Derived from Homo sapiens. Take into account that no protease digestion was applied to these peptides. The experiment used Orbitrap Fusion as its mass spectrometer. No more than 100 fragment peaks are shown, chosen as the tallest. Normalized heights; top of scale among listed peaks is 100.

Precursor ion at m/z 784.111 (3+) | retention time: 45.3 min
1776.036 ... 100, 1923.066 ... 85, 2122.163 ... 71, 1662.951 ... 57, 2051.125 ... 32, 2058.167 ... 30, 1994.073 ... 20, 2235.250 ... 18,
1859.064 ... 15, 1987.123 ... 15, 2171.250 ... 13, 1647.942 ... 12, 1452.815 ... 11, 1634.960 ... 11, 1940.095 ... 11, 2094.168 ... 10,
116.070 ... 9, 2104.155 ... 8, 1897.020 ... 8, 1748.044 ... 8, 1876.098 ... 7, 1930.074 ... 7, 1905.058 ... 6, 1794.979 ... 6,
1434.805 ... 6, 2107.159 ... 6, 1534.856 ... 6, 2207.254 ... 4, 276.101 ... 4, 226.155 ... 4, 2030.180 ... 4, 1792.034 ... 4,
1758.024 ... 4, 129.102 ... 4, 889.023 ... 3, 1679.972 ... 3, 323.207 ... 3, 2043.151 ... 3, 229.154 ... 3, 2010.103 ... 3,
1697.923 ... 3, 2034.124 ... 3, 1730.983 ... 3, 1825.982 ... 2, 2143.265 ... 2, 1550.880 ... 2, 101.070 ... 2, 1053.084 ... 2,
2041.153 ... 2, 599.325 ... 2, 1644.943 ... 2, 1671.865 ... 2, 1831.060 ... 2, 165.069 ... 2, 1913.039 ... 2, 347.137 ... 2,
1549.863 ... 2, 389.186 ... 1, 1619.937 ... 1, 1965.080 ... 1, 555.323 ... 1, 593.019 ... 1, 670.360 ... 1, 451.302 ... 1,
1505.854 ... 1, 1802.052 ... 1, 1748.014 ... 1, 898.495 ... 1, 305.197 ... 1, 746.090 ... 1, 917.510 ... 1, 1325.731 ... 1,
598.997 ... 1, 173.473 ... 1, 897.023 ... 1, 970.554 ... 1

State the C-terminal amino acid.
P, proline.

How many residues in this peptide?
Its length is 21 residues.

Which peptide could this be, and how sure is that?
- KPPKPVSKMRMATPLLM[+15.9949]QALP, probability 0.99

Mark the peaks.
101.070 = Q immonium, 116.070 = y_1, 226.155 = b_2, 229.154 = y_2, 276.101 = int(M[+15.9949]Q), 305.197 = b_3-H2O, 323.207 = b_3, 347.137 = int(M[+15.9949]QA), 389.186 = int(LM[+15.9949]Q), 451.302 = b_4, 599.325 = int(PLLM[+15.9949]Q), 670.360 = y_12-H2O++, 1434.805 = b_13-H2O, 1452.815 = b_13, 1549.863 = b_14, 1634.960 = a_15, 1644.943 = b_15-H2O, 1662.951 = b_15, 1748.044 = a_16, 1758.024 = b_16-H2O, 1776.036 = b_16, 1859.064 = b_17-CH4SO, 1905.058 = b_17-H2O, 1923.066 = b_17, 1987.123 = b_18-CH4SO, 2010.103 = y_18-H2O, 2051.125 = b_18, 2058.167 = b_19-CH4SO, 2094.168 = a_19, 2104.155 = b_19-H2O, 2107.159 = y_19-H2O, 2122.163 = b_19, 2171.250 = b_20-CH4SO, 2207.254 = a_20, 2235.250 = b_20

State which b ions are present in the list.
b2, b3, b4, b13, b14, b15, b16, b17, b18, b19 and b20.

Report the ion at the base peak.
m/z 1776.036: b_16, the first 16 residues (KPPKPVSKMRMATPLL), charge 1+.